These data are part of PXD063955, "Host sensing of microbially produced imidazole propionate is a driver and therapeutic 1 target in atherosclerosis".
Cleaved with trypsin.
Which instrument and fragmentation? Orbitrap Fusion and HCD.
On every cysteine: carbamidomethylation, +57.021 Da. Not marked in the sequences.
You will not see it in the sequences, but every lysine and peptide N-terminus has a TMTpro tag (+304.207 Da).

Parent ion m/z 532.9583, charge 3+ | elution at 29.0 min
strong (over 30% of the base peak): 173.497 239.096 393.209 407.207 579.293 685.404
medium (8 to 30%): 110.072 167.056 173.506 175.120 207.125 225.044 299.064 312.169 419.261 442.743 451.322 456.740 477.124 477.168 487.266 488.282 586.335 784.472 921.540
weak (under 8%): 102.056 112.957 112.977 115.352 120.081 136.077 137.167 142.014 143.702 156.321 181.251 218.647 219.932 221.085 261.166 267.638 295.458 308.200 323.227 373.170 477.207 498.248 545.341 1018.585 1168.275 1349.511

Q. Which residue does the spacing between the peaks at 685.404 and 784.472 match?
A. The gap amounts to 99.068; the matching residue is valine (V) at residue mass 99.068.

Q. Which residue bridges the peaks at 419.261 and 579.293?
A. Subtraction gives 160.032, which matches the residue mass of cysteine (C) with carbamidomethylation (160.031).

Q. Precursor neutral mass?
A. Multiplying (m/z − 1.00728) by 3 gives a neutral mass of 1595.853 Da.

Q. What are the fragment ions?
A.
110.072: imm(H)
175.120: y1
312.169: y3-NH3
407.207: b4++
419.261: b1
456.740: b5++
487.266: y5
579.293: b2
586.335: y6
685.404: y7
784.472: y8
921.540: y9
1018.585: y10

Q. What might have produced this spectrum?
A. NCPHVVVGTPGR (0.99)

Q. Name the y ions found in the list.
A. y1, y5, y6, y7, y8, y9 and y10.

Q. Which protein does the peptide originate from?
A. ATP-dependent RNA helicase DDX39A (Ddx39a, Q8VDW0), residues 163 to 174.

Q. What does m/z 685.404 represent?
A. The annotation at m/z 685.404 is y7, which stands for the last 7 residues (VVGTPGR), charge 1+.

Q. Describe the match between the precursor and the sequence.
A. The calculated m/z equals 532.9582; accordingly, the error equals +0.2 ppm.